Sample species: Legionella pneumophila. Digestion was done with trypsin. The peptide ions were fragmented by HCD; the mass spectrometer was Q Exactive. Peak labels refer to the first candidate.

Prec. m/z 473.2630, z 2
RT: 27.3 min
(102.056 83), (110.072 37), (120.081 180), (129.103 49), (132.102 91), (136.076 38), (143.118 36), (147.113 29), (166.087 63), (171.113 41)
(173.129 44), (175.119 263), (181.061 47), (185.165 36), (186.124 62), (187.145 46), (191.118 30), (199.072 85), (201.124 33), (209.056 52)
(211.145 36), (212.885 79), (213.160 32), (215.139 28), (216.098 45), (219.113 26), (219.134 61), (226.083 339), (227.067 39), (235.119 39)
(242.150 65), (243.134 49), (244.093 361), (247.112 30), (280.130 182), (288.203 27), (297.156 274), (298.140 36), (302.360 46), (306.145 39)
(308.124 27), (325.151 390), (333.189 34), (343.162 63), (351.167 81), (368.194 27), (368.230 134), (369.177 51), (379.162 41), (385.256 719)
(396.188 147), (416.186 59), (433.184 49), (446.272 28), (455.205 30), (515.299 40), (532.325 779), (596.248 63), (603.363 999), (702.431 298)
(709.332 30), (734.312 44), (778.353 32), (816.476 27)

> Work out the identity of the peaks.
175.12: y1 +R, 288.20: y2 +L, 385.26: y3 +P, 532.33: y4 +F, 603.36: y5 +A, 702.43: y6 +V, 816.48: y7 +N, 244.09: b2 +EN, 343.16: b3 +V, 368.23: y3-NH3, 515.30: y4-NH3, 226.08: b2-H2O, 227.07: b2-NH3, 325.15: b3-H2O, 396.19: b4-H2O, 102.06: a1, 216.10: a2, 143.12: int VA-CO, 171.11: int VA, 191.12: int AF-CO, 211.15: int PL, 219.11: int AF, 120.08: F immonium

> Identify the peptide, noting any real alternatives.
ENVAFPLR
Probability: 99%
Close rivals: none close

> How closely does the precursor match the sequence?
Against the calculated m/z of 473.2613, the error is +3.7 ppm.